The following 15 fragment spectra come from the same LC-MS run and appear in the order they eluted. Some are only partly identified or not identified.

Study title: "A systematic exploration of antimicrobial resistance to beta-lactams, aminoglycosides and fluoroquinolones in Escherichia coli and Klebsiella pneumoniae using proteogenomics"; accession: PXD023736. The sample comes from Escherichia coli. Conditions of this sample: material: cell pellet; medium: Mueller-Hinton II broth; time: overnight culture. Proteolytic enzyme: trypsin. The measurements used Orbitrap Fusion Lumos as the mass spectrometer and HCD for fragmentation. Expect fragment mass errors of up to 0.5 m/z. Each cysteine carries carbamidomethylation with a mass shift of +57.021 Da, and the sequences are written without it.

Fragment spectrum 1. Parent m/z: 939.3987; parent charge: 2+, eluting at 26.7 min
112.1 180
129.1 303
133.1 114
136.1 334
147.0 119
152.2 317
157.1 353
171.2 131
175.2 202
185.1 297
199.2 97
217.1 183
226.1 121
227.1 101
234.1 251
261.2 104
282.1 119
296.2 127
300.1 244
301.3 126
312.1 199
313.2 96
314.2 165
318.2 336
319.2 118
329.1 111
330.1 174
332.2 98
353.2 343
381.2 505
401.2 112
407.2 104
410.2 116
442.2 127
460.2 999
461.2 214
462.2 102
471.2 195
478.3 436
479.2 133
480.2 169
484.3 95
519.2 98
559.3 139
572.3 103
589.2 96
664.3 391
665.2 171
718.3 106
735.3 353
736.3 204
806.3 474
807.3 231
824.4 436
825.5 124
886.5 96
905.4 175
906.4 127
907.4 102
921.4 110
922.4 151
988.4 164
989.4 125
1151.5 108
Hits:
1. ALDTTCYM[Oxidation]VAAGECGNK as its M+1 isotope, 99%
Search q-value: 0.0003
Organism: Escherichia coli
Stretches of unproven order: A1-L2, T5-M8, G12-E13
What each peak is:
- 129.1: y1-H2O
- 136.1: immonium Y
- 147.0: y1
- 157.1: a2
- 185.1: b2
- 261.2: y2
- 282.1: b3-H2O
- 300.1: b3
- 318.2: y3
- 401.2: b4
- 460.2: y4-H2O
- 478.3: y4
- 479.2: y4 13C
- 484.3: b5-H2O
- 664.3: y6
- 665.2: y6 13C
- 718.3: y7-NH3
- 735.3: y7
- 736.3: y7 13C
- 806.3: y8
- 905.4: y9
- 906.4: y9 13C

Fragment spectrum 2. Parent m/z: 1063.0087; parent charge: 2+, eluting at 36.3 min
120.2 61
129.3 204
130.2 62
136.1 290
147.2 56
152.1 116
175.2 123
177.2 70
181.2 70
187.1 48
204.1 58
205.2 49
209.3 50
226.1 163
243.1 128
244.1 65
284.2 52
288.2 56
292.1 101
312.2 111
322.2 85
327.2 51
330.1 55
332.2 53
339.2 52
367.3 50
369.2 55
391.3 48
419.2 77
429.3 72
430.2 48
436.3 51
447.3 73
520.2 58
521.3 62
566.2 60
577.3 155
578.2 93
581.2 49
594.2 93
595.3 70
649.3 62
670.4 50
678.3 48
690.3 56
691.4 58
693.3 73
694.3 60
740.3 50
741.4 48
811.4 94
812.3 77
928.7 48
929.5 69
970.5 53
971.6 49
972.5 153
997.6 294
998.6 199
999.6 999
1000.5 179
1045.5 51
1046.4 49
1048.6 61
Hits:
1. GFNKFVVQYATDSM[Oxidation]TSQGK as its M+1 isotope, 95%
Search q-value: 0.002
Organism: Escherichia coli
Stretches of unproven order: G1-K4, V7-A10, T11-M14, T15-S16
What each peak is:
- 120.2: immonium F
- 136.1: immonium Y
- 147.2: y1
- 177.2: a2
- 204.1: y2
- 332.2: y3
- 429.3: b4-H2O
- 447.3: b4
- 520.2: y5
- 566.2: a5
- 577.3: b5-NH3
- 594.2: b5
- 649.3: y6-H2O
- 693.3: b6
- 970.5: y9

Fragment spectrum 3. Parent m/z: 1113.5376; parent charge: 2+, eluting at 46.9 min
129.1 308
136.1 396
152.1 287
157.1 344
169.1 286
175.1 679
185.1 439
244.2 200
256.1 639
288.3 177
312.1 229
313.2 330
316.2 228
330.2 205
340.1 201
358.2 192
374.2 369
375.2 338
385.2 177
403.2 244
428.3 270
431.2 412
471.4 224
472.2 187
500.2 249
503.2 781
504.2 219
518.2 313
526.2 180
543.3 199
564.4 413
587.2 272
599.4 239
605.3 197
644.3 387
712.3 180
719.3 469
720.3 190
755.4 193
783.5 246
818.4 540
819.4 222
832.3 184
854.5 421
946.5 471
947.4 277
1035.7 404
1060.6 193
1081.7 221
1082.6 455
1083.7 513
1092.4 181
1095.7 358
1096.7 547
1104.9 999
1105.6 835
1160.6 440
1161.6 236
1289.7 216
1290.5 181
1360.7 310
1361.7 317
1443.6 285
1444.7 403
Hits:
1. SPAFDSIM[Oxidation]AETLKVTDEAQR as its M+1 isotope, 95%
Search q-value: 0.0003
Organism: Escherichia coli
Stretches of unproven order: S1-P2, I7-M8, T11-L12, T15-D16, A18-Q19
What each peak is:
- 157.1: a2 or y1-H2O
- 175.1: y1
- 185.1: b2
- 256.1: b3
- 374.2: y3
- 385.2: b4-H2O
- 403.2: b4
- 500.2: b5-H2O
- 503.2: y4
- 504.2: y4 13C
- 518.2: b5
- 587.2: b6-H2O
- 605.3: b6
- 719.3: y6
- 720.3: y6 13C
- 818.4: y7
- 819.4: y7 13C
- 854.5: y15²⁺
- 946.5: y8
- 947.4: y8 13C
- 1060.6: y19-H2O²⁺
- 1160.6: y10
- 1161.6: y10 13C
- 1289.7: y11
- 1290.5: y11 13C
- 1360.7: y12
- 1361.7: y12 13C

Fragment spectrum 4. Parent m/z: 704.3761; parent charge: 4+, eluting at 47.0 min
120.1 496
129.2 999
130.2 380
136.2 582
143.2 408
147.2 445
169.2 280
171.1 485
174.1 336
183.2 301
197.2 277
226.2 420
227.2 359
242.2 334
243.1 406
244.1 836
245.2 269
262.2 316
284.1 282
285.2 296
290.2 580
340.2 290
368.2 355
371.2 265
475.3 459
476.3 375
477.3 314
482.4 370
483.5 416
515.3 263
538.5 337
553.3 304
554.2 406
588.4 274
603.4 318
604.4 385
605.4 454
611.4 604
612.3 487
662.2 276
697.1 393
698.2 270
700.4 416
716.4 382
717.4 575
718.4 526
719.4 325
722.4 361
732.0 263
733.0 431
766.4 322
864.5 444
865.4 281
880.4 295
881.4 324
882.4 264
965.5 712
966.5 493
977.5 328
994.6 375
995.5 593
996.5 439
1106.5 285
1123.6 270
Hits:
1. VW[Trp->Kynurenin]IFKGEILGGM[Oxidation]AAVEQPEKPAAQPK, 40%
What each peak is:
- 120.1: immonium F
- 147.2: y1
- 226.2: y2-H2O
- 244.1: y2
- 262.2: a2
- 290.2: b2
- 340.2: b5²⁺
- 368.2: b6²⁺
- 611.4: y6
- 697.1: y13²⁺
- 717.4: b6-H2O
- 864.5: b7
- 865.4: b7 13C
- 965.5: y9
- 966.5: y9 13C
- 977.5: b8

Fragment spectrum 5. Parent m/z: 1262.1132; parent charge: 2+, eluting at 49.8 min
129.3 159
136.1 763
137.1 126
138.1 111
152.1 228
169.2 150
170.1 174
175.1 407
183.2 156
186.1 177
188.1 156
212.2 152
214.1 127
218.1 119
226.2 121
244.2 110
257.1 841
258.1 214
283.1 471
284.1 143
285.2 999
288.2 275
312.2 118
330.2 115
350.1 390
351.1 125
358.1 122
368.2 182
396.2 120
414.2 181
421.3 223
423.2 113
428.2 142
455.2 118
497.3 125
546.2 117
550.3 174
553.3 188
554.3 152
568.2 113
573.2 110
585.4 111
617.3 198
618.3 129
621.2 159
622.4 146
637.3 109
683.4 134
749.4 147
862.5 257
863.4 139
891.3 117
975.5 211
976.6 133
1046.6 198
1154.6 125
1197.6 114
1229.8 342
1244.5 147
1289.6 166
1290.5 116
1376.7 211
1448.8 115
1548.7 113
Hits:
1. HFM[Oxidation]NASGGGVTASGGEAILQAEFVR as its M+1 isotope, 99%
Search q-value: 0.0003
Organism: Escherichia coli
Stretches of unproven order: H1-F2, M3-N4, S6-V10, T11-A12, G14-E16, Q20-A21, F23-V24
What each peak is:
- 175.1: y1
- 257.1: a2
- 285.2: b2
- 414.2: b3-H2O
- 421.3: y3
- 546.2: b4
- 550.3: y4
- 617.3: b5
- 749.4: y6
- 862.5: y7
- 863.4: y7 13C
- 975.5: y8
- 976.6: y8 13C
- 1046.6: y9
- 1289.6: y12
- 1376.7: y13
- 1548.7: y15

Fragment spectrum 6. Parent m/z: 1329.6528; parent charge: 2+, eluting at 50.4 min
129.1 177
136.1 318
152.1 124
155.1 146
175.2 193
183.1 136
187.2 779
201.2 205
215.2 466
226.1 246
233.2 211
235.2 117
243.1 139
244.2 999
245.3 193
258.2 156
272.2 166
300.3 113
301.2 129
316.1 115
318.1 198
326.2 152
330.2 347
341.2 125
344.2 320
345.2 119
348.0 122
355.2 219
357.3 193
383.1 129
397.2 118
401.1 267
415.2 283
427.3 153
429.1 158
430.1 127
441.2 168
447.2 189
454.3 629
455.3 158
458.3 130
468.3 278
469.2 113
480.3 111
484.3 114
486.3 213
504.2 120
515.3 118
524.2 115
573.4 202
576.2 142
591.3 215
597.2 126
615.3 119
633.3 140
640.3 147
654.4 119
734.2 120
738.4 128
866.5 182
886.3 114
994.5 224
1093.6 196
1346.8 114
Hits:
1. TIEAAEGPYGEEGM[Oxidation]IVQQFHPLPK as its M+1 isotope, 99%
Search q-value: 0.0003
Organism: Escherichia coli
Stretches of unproven order: T1-I2, G7-I15, P23-K24
What each peak is:
- 129.1: y1-H2O
- 136.1: immonium Y
- 187.2: a2
- 215.2: b2
- 226.1: y2-H2O
- 244.2: y2
- 316.1: a3
- 326.2: b3-H2O
- 344.2: b3
- 357.3: y3
- 397.2: b4-H2O
- 415.2: b4
- 454.3: y4
- 455.3: y4 13C
- 458.3: a5
- 468.3: b5-H2O
- 469.2: b5-H2O 13C
- 486.3: b5
- 573.4: y5-H2O
- 591.3: y5
- 597.2: b6-H2O
- 615.3: b6
- 654.4: b7-H2O
- 738.4: y6
- 866.5: y7
- 994.5: y8
- 1093.6: y9

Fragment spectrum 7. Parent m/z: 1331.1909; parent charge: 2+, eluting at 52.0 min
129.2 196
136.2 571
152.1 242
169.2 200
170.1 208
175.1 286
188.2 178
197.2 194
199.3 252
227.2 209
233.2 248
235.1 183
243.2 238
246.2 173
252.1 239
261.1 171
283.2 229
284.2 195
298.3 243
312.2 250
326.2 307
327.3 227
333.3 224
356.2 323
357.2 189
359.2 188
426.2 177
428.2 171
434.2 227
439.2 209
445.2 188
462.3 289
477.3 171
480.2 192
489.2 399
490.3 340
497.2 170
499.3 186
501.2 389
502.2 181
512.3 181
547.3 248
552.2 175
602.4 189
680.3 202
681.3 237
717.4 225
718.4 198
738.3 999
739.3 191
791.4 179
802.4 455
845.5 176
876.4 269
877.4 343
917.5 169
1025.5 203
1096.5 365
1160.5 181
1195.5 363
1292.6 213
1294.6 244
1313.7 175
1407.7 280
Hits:
1. YANQSNITIIHNPDYAQGLLTSVK as its M+1 isotope, 65%
2. YANQSNITIIHNPDYAQ[Deamidated]GLLTSVK, 15%
The 1 Da shift has two readings: isotope or deamidation.
What each peak is, taking the likeliest candidate:
- 129.2: y1-H2O
- 235.1: b2
- 246.2: y2
- 333.3: y3
- 434.2: y4
- 477.3: b4
- 547.3: y5 or b5-NH3
- 717.4: y7
- 791.4: b7
- 845.5: y8

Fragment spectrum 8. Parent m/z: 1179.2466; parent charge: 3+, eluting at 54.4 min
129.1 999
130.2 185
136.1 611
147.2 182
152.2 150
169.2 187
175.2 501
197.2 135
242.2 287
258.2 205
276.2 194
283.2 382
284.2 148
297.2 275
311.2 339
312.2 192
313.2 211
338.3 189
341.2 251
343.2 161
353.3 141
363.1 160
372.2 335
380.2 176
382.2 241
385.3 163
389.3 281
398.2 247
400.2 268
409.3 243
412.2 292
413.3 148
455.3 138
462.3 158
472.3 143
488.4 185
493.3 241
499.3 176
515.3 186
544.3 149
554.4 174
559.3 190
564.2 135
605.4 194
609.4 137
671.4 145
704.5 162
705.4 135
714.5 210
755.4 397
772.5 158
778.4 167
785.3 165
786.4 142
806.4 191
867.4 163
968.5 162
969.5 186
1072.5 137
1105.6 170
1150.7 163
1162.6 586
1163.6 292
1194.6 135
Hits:
1. ATKVDGVFTADPAKDPTATM[Oxidation]YEQLTYSEVLEK as its M+1 isotope, 90%
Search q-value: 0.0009
Organism: Escherichia coli
Stretches of unproven order: A1-V4, G6-V7, F8-D11, P12-E22, Q23-L24, S27-E28
What each peak is:
- 129.1: y1-H2O
- 136.1: immonium Y
- 147.2: y1
- 258.2: b5²⁺ or y2-H2O
- 276.2: y2
- 283.2: b3-H2O
- 372.2: y3-NH3 or a4
- 382.2: b4-H2O
- 389.3: y3
- 400.2: b4
- 488.4: y4
- 515.3: b5
- 554.4: b6-H2O
- 605.4: y10²⁺
- 671.4: b7
- 704.5: y6
- 867.4: y7
- 968.5: y8
- 1105.6: b11

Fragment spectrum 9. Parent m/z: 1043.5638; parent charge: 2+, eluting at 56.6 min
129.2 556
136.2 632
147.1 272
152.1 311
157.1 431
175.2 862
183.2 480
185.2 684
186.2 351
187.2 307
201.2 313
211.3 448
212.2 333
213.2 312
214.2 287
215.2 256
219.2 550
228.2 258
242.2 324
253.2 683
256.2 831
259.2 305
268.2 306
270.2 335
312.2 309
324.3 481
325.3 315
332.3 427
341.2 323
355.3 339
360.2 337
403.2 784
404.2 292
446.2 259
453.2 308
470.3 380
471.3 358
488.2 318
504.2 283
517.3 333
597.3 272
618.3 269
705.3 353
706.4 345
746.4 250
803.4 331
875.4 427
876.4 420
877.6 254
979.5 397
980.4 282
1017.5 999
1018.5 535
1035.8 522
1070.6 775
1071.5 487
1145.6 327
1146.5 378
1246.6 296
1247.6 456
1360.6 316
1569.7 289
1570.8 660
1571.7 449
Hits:
1. AIAM[Oxidation]LPILTGNVGISGGNSGAR as its M+1 isotope, 80%
2. AIAM[Oxidation]LPILTGN[Deamidated]VGISGGNSGAR, 20%
The 1 Da shift has two readings: isotope or deamidation.
Organism: Escherichia coli
What each peak is, taking the likeliest candidate:
- 157.1: a2 or y1-H2O
- 175.2: y1
- 185.2: b2
- 228.2: a3 or y2-H2O
- 256.2: b3
- 403.2: b4
- 404.2: b4 13C
- 488.2: y11²⁺ or a5
- 504.2: y5
- 618.3: y7
- 705.3: y8
- 875.4: y10
- 979.5: b10-H2O
- 980.4: b10-H2O 13C
- 1145.6: y13
- 1246.6: y14
- 1569.7: y17

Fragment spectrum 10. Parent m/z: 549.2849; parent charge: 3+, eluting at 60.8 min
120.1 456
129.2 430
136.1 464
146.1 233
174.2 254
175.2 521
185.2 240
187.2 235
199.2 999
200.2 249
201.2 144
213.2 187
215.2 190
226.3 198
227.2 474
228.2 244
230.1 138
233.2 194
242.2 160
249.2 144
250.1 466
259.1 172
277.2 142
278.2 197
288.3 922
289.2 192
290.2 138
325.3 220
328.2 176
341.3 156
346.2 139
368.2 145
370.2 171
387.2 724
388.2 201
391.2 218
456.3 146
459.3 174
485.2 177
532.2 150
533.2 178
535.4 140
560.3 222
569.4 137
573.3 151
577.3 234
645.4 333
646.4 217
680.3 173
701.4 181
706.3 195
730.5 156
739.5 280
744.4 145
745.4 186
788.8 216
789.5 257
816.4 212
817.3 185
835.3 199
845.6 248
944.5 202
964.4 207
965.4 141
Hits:
1. LLQTLIEEEW[Trp->Kynurenin]PDR, 90%
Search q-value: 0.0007
Organism: Escherichia coli
Stretches of unproven order: Q3-T4, P11-D12
What each peak is:
- 175.2: y1
- 199.2: a2
- 227.2: b2
- 370.2: y3-NH3
- 387.2: y3
- 388.2: y3 13C
- 456.3: b4
- 535.4: b9²⁺
- 560.3: y4-NH3
- 569.4: b5
- 577.3: y4
- 706.3: y5
- 835.3: y6
- 964.4: y7
- 965.4: y7 13C

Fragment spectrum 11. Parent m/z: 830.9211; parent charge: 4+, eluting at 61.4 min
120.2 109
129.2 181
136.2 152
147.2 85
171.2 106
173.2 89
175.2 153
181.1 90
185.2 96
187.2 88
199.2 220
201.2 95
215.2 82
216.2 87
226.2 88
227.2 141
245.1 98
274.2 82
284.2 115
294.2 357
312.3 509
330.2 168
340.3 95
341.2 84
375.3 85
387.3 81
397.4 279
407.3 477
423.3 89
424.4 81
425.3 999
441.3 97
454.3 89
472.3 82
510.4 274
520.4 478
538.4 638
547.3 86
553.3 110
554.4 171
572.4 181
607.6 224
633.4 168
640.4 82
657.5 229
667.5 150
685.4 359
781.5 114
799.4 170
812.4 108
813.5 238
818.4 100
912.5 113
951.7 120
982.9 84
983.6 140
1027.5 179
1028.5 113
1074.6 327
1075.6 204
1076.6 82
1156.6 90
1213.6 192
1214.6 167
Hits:
1. EAIRESLLDEAQGADCLM[Oxidation]VKPAGAYLDIVR as its M+1 isotope, 85%
2. EAIRESLLDEAQ[Deamidated]GADCLM[Oxidation]VKPAGAYLDIVR, 5%
The 1 Da shift has two readings: isotope or deamidation.
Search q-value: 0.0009
Organism: Escherichia coli
Stretches of unproven order: E1-A2, I3-L7, A11-Q12, G13-K20, P21-G23, A24-D27
What each peak is, taking the likeliest candidate:
- 136.2: immonium Y
- 175.2: y1
- 201.2: b2
- 274.2: y2
- 387.3: y3
- 425.3: y7²⁺
- 781.5: b7-H2O or y14²⁺
- 799.4: b7
- 912.5: b8
- 982.9: y18²⁺
- 1027.5: b9
- 1028.5: b9 13C
- 1074.6: y10
- 1075.6: y10 13C
- 1156.6: b10

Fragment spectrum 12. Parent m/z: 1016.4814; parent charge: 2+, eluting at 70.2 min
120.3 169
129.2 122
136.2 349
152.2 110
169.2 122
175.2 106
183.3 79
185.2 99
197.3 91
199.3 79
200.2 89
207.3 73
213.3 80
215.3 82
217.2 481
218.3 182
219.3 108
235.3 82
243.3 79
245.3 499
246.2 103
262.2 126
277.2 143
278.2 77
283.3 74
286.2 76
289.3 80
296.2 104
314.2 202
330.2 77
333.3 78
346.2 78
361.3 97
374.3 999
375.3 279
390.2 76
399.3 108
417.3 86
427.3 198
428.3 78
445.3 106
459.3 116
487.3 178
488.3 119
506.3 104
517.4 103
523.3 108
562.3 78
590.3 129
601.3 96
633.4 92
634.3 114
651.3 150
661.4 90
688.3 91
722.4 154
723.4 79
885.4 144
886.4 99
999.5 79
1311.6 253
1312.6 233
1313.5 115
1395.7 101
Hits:
1. YAPFEIPSEIYAQW[Trp->Kynurenin]DAK, 90%
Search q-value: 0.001
Organism: Escherichia coli
Stretches of unproven order: Y1-A2, P3-I6, P7-I10, D15-K17
What each peak is:
- 200.2: y2-H2O
- 207.3: a2
- 217.2: b2-H2O
- 235.3: b2
- 314.2: b3-H2O
- 333.3: y3
- 506.3: y4-NH3
- 523.3: y4
- 590.3: b5-H2O
- 633.4: y5-H2O
- 634.3: y5-NH3
- 651.3: y5
- 722.4: y6
- 723.4: y6 13C
- 885.4: y7
- 886.4: y7 13C
- 1311.6: y11
- 1312.6: y11 13C

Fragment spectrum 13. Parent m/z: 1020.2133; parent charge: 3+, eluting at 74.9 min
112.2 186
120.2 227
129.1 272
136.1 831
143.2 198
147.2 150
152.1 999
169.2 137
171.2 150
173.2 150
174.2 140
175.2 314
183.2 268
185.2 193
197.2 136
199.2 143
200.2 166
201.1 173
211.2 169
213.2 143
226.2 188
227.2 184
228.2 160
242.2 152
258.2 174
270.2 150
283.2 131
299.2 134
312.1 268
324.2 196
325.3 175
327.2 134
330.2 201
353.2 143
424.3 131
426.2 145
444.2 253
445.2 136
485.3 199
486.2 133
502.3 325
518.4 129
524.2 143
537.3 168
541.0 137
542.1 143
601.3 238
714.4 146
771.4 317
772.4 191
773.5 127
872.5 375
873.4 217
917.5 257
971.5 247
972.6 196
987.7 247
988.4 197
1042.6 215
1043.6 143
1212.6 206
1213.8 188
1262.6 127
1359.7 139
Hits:
1. Q[Deamidated]AGIALAGGHSIDAPEPIFGLAVTGIVPTER, 45%
2. QAGIALAGGHSIDAPEPIFGLAVTGIVPTER as its M+1 isotope, 40%
The 1 Da shift has two readings: isotope or deamidation.
Organism: Escherichia coli
What each peak is, taking the likeliest candidate:
- 120.2: immonium F
- 175.2: y1
- 201.1: b2
- 258.2: b3
- 353.2: b4-H2O
- 424.3: b5-H2O
- 485.3: y4-NH3
- 502.3: y4
- 537.3: b6-H2O
- 601.3: y5
- 714.4: y6
- 771.4: y7
- 772.4: y7 13C
- 872.5: y8
- 873.4: y8 13C
- 971.5: y9
- 972.6: y9 13C
- 1042.6: y10
- 1043.6: y10 13C
- 1212.6: y12
- 1213.8: y12 13C
- 1359.7: y13

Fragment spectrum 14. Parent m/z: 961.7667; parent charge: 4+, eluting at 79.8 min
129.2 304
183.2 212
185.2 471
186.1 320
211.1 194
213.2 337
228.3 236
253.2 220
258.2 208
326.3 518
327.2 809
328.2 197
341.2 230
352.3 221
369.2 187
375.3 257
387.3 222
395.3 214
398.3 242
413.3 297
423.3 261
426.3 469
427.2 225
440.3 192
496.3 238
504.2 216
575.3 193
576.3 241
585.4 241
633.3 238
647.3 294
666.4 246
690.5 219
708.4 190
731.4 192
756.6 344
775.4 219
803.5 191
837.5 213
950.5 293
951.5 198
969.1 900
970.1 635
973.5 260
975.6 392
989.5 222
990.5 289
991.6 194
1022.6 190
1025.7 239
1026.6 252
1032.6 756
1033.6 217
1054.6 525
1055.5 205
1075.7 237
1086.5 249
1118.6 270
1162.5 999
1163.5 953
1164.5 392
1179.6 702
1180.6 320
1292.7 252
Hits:
1. VINVIN[Deamidated]GKTDTLLEIAVLPLDSYAKPDIEANYQGR, 65%
2. VINVINGKTDTLLEIAVLPLDSYAKPDIEANYQGR as its M+1 isotope, 10%
3. VIN[Deamidated]VINGKTDTLLEIAVLPLDSYAKPDIEANYQGR, 5%
What each peak is, taking the likeliest candidate:
- 185.2: a2
- 213.2: b2
- 327.2: b3
- 398.3: a4
- 426.3: b4
- 708.4: y6
- 756.6: b14²⁺
- 837.5: y7
- 950.5: y8
- 951.5: y8 13C
- 969.1: y17²⁺
- 1025.7: y18²⁺
- 1162.5: y10

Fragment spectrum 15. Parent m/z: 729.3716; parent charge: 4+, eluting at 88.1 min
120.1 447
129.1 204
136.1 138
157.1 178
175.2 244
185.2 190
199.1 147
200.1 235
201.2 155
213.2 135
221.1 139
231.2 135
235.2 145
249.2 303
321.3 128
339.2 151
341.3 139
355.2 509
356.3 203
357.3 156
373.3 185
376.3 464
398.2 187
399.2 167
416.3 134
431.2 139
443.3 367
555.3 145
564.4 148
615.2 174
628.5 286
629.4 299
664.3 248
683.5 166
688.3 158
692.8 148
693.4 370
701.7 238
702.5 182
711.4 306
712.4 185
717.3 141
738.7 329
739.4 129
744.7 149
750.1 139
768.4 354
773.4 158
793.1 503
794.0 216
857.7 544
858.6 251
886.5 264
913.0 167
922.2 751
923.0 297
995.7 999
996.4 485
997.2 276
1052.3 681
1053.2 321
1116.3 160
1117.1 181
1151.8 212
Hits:
1. M[Oxidation]TESFAQLFEESLKEIETRPGSIVR as its M+1 isotope, 85%
Organism: Escherichia coli
Stretches of unproven order: M1-T2, E3-F5, S12-L13, K14-E15, I16-E17, T18-R19, P20-V24
What each peak is:
- 120.1: immonium F
- 157.1: y1-H2O
- 175.2: y1
- 221.1: a2
- 231.2: b2-H2O
- 249.2: b2
- 443.3: y8²⁺
- 564.4: y10²⁺
- 615.2: y16³⁺
- 628.5: y6
- 664.3: y17³⁺
- 693.4: y12²⁺
- 744.7: y19³⁺
- 768.4: y20³⁺
- 793.1: y14²⁺
- 857.7: y15²⁺
- 922.2: y16²⁺
- 995.7: y17²⁺
- 1052.3: y18²⁺
- 1116.3: y19²⁺
- 1151.8: y20²⁺